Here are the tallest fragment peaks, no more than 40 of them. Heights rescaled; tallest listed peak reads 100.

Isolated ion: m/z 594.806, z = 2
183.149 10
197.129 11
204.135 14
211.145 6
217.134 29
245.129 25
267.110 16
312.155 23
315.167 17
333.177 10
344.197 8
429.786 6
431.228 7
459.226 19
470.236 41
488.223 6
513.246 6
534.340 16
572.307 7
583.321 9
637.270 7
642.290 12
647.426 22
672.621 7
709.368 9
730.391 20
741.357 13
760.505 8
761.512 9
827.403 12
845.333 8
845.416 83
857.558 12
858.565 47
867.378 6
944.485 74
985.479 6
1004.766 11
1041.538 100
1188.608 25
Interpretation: FPVDFIHEGK
Match confidence: very high, 99%
PTMs: none
Molecular formula: C57H81N13O15
Bonds covered: 8 of 9
Protein: Acetyl-CoA carboxylase (ACC1, Q00955)
Location: 619-628
Measured neutral mass: 1187.597 Da
Identified fragments:
204.135: y2+
333.177: y3+
470.236: y4+
583.321: y5+
730.391: y6+
845.416: y7+
944.485: y8+
1041.538: y9+
245.129: b2+
344.197: b3+
459.226: b4+
985.479: b8+
315.167: y3-H2O+
827.403: y7-H2O+
217.134: a2+
431.228: a4+
1188.608: parent+
197.129: internal PV
267.110: internal HE
312.155: internal PVD
513.246: internal DFIH
572.307: internal PVDFI
709.368: internal PVDFIH

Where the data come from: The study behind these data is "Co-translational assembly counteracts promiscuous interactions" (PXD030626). The origin of the sample is Saccharomyces cerevisiae. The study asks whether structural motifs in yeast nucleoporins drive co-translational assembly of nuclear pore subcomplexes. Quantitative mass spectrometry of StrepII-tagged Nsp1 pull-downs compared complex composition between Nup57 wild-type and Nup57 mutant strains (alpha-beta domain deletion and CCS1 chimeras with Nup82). Sample details: material: affinity pull-down eluate. Proteins were proteolysed with trypsin. Acquisition instrument: Orbitrap Fusion Lumos. Charge deconvolution was applied to those fragments whose charge was readable.